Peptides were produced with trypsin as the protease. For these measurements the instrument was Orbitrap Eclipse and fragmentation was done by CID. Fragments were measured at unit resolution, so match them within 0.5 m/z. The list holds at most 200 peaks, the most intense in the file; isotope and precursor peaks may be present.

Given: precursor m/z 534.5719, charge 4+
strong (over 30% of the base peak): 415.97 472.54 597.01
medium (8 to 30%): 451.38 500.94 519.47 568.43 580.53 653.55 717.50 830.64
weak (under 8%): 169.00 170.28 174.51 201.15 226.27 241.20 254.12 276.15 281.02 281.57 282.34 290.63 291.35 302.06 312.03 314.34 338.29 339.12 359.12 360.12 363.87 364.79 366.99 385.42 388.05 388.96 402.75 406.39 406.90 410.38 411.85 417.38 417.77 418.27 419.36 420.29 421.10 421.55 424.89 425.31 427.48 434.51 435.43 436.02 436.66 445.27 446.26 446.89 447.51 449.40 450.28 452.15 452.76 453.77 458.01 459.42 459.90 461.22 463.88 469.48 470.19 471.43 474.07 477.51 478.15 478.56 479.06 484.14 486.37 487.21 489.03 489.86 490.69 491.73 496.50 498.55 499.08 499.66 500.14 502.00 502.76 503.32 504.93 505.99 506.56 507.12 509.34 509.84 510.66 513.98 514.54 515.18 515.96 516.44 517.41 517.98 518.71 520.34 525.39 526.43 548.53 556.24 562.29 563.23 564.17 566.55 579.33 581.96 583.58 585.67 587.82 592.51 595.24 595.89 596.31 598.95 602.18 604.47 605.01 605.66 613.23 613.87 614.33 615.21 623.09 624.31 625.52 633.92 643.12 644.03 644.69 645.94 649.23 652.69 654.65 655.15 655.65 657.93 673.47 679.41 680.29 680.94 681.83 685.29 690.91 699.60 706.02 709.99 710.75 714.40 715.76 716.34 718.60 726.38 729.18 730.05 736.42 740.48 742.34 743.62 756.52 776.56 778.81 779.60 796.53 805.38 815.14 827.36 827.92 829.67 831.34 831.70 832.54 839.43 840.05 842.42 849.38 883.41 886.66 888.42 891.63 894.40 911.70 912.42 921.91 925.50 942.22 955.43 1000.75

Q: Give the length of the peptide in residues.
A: 14 residues.

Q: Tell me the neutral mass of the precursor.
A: Multiplying (m/z − 1.00728) by 4 gives a neutral mass of 2134.258 Da.

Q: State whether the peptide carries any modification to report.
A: Yep: a TMTpro tag on the N-terminus and a TMTpro tag on K14.

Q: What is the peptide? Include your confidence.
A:
* (+304.21)-DLAILLGMLDPVEK(+304.21) (confidence 0.99)

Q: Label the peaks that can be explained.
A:
| m/z | ion |
|---|---|
| 597.01 | y8(2+) |
| 472.54 | b6(2+) |
| 415.97 | b5(2+) |
| 500.94 | b7(2+) |
| 580.53 | y2 |
| 653.55 | y9(2+) |
| 568.43 | y7(2+) |
| 717.50 | b4 |
| 830.64 | b5 |
| 451.38 | y1 |
| 729.18 | b11(2+) |
| 623.09 | b9(2+) |
| 388.96 | y4(2+) |
| 566.55 | b8(2+) |
| 446.26 | y5(2+) |
| 778.81 | b12(2+) |
| 718.60 | b4 isotope |

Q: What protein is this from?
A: Peroxiredoxin-6 (Prdx6, O08709), residues 109 to 122.

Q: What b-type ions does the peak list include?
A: b4, b5, b6, b7, b8, b9, b11 and b12.

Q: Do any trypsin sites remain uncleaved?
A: Zero.